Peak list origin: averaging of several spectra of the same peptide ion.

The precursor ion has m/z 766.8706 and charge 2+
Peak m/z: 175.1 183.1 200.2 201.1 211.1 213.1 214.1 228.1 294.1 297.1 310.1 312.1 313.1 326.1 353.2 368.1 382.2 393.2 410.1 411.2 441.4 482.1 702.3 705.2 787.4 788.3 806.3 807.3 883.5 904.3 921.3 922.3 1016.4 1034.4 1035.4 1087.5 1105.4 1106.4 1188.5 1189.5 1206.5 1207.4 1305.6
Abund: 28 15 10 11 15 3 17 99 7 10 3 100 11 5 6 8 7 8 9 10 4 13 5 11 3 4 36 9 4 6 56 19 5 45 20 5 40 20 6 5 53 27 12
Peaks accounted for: y1 +R = 175.1, y2 +H = 312.1, y5 +YDD = 705.2, y6 +T = 806.3, y7 +D = 921.3, y8 +I = 1034.4, y9 +A = 1105.4, y10 +T = 1206.5, y11 +V = 1305.6, b2 +LN = 228.1, y2-H2O = 294.1, y6-H2O = 788.3, y7-NH3 = 904.3, y8-H2O = 1016.4, y9-H2O = 1087.5, y10-H2O = 1188.5, b2-NH3 = 211.1, b3-NH3 = 310.1, b4-NH3 = 411.2, b5-NH3 = 482.1, a2 = 200.2, y3-NH3 or b4-H2O = 410.1, y6 M+1 = 807.3, y7 M+1 = 922.3, y8 M+1 = 1035.4, y10 M+1 = 1207.4
ID: LNVTAIDTYDDHR
Conf.: secure, 99%
Monoisotopic mass: 1531.7267 Da
Intensity explained: 82%

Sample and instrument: The analysed material came from Zea mays. The data were collected using HCD fragmentation. Low-resolution MS/MS; allow 0.5 m/z on fragment masses.